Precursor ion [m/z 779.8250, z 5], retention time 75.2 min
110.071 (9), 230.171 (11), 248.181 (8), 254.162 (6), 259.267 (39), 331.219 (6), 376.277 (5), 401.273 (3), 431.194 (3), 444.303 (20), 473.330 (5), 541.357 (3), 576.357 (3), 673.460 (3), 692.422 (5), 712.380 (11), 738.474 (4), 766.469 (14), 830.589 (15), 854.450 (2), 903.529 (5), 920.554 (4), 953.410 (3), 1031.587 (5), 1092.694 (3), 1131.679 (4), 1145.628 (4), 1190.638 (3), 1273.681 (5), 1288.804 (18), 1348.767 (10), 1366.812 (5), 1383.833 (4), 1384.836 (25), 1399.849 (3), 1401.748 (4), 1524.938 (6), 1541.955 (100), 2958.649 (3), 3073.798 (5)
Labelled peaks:
* 110.07 = imm(H)
* 230.17 = intact tag
* 254.16 = internal PR
* 331.22 = b1
* 376.28 = y1
* 431.19 = internal PGFE
* 444.30 = b2
* 473.33 = y2
* 541.36 = b3
* 712.38 = internal PRPVFD
* 738.47 = a5
* 766.47 = b5
* 830.59 = y3
* 903.53 = b6
* 1031.59 = b7
* 1092.69 = y5
* 1145.63 = b8
* 1190.64 = y16-17^2
* 1273.68 = b9
* 1288.80 = y7
* 1401.75 = b10
* 1524.94 = y9-17
* 1541.96 = y9
Best hit: (+229.16)-TLPPQHQNQQPGFEYLMDPRPVFDK(+229.16)PK(+229.16)
Chance of being right: 99%
Mods: a TMT 6/10/11-plex tag on the N-terminus, a TMT 6/10/11-plex tag on K25 and a TMT 6/10/11-plex tag on K27
Formula: C170[13C]12H279N42[15N]3O47S
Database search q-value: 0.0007
Protein: Uncharacterized oxidoreductase YhxC (yhxC, P40397)
Protein's organism: Bacillus subtilis

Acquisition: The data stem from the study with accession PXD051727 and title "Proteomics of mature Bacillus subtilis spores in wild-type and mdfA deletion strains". The sample was sourced from Bacillus subtilis PY79. Conditions of this sample: strain: PY79; material: mature spores; extract: high pH reversed-phase peptide fraction; fraction: 7. Peptides were produced with trypsin as the protease. The mass spectrometer was Orbitrap Fusion.